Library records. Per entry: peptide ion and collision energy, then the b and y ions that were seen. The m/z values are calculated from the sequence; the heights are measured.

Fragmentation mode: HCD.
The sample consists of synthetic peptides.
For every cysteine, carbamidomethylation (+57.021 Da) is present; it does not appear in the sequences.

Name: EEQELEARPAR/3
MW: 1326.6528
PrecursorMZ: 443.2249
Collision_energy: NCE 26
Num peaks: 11
175.119 100 y1+
250.159 30 y4++
259.092 40 b2+
285.677 360 y5++
343.209 60 y3+
350.198 579 y6++
387.151 20 b3+
406.741 749 y7++
471.262 999 y8++
535.291 939 y9++
599.812 110 y10++

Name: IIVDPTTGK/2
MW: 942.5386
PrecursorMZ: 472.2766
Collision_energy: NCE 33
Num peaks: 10
147.113 739 y1+
204.134 70 y2+
227.175 220 b2+
252.145 30 y5++
305.182 190 y3+
406.230 50 y4+
503.282 999 y5+
618.309 190 y6+
717.378 609 y7+
830.462 140 y8+

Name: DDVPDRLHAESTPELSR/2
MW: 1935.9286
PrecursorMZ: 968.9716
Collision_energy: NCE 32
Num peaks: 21
175.119 50 y1+
262.151 20 y2+
375.235 60 y3+
601.330 40 y5+
698.371 220 y12++
702.378 10 y6+
755.884 10 y13++
781.858 20 b14++
789.410 60 y7+
804.410 80 y14++
838.400 10 b15++
853.945 999 y15++
911.458 290 y16++
918.453 30 y8+
948.453 20 b8+
989.490 50 y9+
1126.549 40 y10+
1148.533 30 b10+
1239.633 30 y11+
1336.613 20 b12+
1562.708 20 b14+

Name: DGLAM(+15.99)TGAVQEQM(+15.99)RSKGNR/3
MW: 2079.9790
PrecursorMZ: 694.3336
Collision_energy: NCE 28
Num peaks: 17
173.056 40 b2+
175.119 20 y1+
286.140 460 b3+
357.177 210 b4+
496.756 40 y8++
504.212 90 b5+
561.278 40 y9++
605.260 40 b6+
625.307 160 y10++
674.841 180 y11++
710.360 140 y12++
733.319 10 b8+
738.870 729 y13++
789.394 999 y14++
832.387 10 b9+
862.912 719 y15++
898.431 669 y16++

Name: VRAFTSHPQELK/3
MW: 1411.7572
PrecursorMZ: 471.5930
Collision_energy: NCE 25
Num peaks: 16
147.113 140 y1+
260.197 300 y2+
307.679 320 y5++
376.208 60 y6++
400.214 250 b7++
419.725 10 y7++
448.741 10 b8++
512.770 140 b9++
517.298 20 y4+
575.330 20 b5+
577.291 999 b10++
579.301 40 y10++
614.351 699 y5+
633.833 270 b11++
662.362 290 b6+
799.421 260 b7+